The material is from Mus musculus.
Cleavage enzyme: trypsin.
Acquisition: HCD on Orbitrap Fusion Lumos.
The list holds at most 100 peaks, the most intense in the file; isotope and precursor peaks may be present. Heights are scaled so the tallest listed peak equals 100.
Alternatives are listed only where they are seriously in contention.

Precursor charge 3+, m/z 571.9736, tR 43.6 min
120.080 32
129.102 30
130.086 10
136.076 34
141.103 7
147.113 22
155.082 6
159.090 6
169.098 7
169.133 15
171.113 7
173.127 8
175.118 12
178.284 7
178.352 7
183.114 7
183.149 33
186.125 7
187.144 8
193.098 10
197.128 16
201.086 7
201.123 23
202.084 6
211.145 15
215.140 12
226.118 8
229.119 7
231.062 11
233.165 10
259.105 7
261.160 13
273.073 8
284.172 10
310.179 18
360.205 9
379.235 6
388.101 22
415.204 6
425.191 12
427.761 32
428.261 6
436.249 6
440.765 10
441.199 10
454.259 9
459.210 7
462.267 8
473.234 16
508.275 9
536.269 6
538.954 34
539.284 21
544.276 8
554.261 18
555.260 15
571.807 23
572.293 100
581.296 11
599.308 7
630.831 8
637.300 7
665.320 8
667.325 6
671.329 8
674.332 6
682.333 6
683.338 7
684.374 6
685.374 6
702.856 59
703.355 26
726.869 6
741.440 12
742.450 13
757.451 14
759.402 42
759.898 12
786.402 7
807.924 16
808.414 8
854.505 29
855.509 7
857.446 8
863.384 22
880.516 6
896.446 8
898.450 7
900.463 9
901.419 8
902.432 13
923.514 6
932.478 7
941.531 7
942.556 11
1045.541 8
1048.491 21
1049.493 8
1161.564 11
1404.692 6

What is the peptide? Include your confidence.
  VPLGSVIK(+57.02)C(+57.02)MVYYK [probable, 90%]

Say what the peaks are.
147.113 (y1), 310.179 (y2), 473.234 (y3), 863.384 (y6), 1048.491 (y7), 1161.564 (y8), 581.296 (y8 2+), 630.831 (y9 2+), 674.332 (y10 2+), 1404.692 (y11), 702.856 (y11 2+), 759.402 (y12 2+), 807.924 (y13 2+), 538.954 (y13 3+), 197.128 (b2), 454.259 (b5), 129.102 (y1-H2O), 130.086 (y1-NH3), 436.249 (b5-H2O), 169.133 (a2), 136.076 (imm(Y)), 539.284 (y13 3+ isotope), 703.355 (y11 2+ isotope), 759.898 (y12 2+ isotope), 1049.493 (y7 isotope)